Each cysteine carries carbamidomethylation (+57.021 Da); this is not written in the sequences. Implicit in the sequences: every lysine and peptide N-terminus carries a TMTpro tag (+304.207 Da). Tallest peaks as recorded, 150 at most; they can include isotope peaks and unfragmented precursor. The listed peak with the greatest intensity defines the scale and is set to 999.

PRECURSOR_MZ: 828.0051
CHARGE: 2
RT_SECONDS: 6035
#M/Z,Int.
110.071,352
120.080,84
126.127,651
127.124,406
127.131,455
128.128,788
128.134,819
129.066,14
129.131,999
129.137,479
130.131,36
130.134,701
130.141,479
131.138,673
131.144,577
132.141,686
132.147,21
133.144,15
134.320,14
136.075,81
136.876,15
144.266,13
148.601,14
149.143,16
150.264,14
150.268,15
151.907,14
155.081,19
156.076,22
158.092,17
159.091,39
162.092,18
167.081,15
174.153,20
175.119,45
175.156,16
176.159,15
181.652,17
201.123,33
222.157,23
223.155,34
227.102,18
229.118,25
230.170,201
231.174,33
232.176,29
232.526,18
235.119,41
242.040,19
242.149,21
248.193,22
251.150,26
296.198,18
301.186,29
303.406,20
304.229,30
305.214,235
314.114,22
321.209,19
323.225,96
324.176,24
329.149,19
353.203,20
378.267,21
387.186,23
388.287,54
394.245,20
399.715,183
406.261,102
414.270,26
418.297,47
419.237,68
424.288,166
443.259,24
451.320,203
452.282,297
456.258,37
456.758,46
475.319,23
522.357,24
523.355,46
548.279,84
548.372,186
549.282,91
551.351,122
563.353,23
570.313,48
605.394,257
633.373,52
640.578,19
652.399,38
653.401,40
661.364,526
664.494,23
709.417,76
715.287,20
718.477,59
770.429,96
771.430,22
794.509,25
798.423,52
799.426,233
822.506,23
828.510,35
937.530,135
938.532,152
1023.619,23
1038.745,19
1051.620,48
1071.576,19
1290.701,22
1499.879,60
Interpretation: FVTGLDIGPK, confident, 99%
Calculated mass: 1653.9951 Da | Explained intensity: 72% | Cleavages seen: 9 of 9 | Protein's organism: Mus musculus | Order not shown by the fragments: none
Fragment assignments: y1 at 451.320; y2 at 548.372; y3 at 605.394; y4 at 718.477; b1 at 452.282; b2 at 551.351; b3 at 652.399; b4 at 709.417; b5 at 822.506; b6 at 937.530; a1 at 424.288; a2 at 523.355; a5 at 794.509; int(TGLD) at 387.186; imm F at 120.080; whole tag at 305.214; reporter at 126.127; reporter at 127.124; reporter at 127.131; reporter at 128.128; reporter at 128.134; reporter at 129.131; reporter at 129.137; reporter at 130.131; reporter at 130.134; reporter at 130.141; reporter at 131.138; reporter at 131.144; reporter at 132.141; reporter at 132.147; reporter at 133.144; b6 isotope at 938.532

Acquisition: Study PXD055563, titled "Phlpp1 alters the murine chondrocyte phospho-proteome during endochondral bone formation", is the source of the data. Organism of origin: Mus musculus. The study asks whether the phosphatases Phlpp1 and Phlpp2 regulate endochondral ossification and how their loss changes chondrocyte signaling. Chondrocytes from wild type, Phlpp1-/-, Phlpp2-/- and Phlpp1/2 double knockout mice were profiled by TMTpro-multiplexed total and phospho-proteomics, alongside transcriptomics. The sample: material: chondrocytes; extract: total protein (unenriched); fraction: 05. For digestion, trypsin was used. Tandem mass spectra were obtained on Orbitrap Fusion Lumos.